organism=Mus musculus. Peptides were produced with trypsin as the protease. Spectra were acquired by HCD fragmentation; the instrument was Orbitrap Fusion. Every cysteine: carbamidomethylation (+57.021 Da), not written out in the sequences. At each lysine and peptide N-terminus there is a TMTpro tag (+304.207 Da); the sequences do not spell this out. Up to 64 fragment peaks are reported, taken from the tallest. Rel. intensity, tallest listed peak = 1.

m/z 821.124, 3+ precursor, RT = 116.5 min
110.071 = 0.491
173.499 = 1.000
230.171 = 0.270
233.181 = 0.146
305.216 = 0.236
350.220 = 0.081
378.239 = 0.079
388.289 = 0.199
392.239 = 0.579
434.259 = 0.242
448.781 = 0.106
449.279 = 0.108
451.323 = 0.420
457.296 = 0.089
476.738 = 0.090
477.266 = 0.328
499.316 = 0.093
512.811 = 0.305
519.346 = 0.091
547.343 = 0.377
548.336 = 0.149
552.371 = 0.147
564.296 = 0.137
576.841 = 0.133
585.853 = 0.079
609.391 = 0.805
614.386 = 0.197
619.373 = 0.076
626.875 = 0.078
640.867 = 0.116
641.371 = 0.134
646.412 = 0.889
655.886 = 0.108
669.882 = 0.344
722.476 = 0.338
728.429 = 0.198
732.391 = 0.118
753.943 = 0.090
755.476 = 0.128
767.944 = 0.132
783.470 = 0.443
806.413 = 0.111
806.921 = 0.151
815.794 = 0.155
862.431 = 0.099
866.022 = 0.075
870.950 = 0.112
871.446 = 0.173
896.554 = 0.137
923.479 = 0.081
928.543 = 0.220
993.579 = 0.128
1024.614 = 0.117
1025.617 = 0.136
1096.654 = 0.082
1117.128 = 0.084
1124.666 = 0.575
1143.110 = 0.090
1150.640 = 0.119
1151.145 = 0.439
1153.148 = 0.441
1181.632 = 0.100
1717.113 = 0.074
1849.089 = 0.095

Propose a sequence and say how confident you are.
EIVHIQAGQCGNQIGTK 99%

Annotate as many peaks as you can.
y1 451.323, y2 552.371, y3 609.391, y4 722.476, y8 1181.632, b1 434.259, b2 547.343, b3 646.412, b4 783.470, b4^2 392.239, b5 896.554, b5^2 448.781, b6 1024.614, b6^2 512.811, b7^2 548.336, b8^2 576.841, b9^2 640.867, b12^2 806.413, a2 519.346, a4 755.476, int(IVH) 350.220, immonium H 110.071, cleaved tag 305.216, b5^2 M+1 449.279, b9^2 M+1 641.371, b12^2 M+1 806.921, b6 M+1 1025.617
Likely co-fragmented peptide: GDSPASSKPVSINYK [z=3] - b2 477.266, b3 564.296, y2 614.386, y3 728.429, b5 732.391, y5 928.543, y7 1124.666